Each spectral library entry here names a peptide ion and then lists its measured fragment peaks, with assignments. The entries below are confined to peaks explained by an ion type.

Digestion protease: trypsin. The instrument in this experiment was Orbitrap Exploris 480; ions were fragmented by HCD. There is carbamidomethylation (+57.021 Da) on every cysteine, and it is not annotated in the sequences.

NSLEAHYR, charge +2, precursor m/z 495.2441
110.071 / 100 <imm(H)>
112.087 / 11 <imm(R-NH3)>
136.076 / 14 <imm(Y)>
158.092 / 16 <y1-NH3>
174.087 / 27 <a2>
175.119 / 89 <y1>
184.072 / 7 <b2-H2O>
202.082 / 29 <b2>
297.157 / 8 <b3-H2O>
315.166 / 9 <b3>
329.159 / 6 <y5-H2O^2+>
338.184 / 16 <y2>
394.706 / 8 <y6^2+>
438.222 / 7 <y7^2+>
475.241 / 21 <y3>
486.730 / 6 <precursor-NH3^2+>
546.278 / 59 <y4>
657.312 / 12 <y5-H2O>
675.320 / 76 <y5>
788.405 / 41 <y6>
875.436 / 12 <y7>
Probability: 0.99

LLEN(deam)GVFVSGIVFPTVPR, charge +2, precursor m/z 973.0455
120.081 / 26 <imm(F)>
171.113 / 5 <int. GI>
175.119 / 9 <y1>
199.181 / 32 <a2>
201.123 / 4 <int. TV>
215.139 / 4 <int. LE-CO>
226.119 / 11 <int. VSG-H2O>
227.176 / 26 <b2>
243.134 / 6 <int. LE>
244.129 / 6 <int. VSG>
247.144 / 6 <int. VF>
255.146 / 5 <y2-NH3>
272.124 / 11 <int. N(deam)GV>
272.172 / 23 <y2>
302.099 / 4 <int. EN(deam)G>
356.218 / 6 <b3>
401.165 / 5 <int. EN(deam)GV>
419.193 / 7 <int. N(deam)GVF>
528.264 / 5 <b5>
569.341 / 57 <y5>
599.342 / 6 <a6>
627.335 / 5 <b6>
716.409 / 36 <y6>
815.479 / 26 <y7>
928.558 / 10 <y8>
985.581 / 42 <y9>
1072.615 / 100 <y10>
1171.683 / 44 <y11>
1318.752 / 73 <y12>
1417.819 / 9 <y13>
1474.844 / 10 <y14>
1589.868 / 14 <y15>
1718.916 / 5 <y16>
1719.922 / 5 <y16 13C>
Probability: 0.99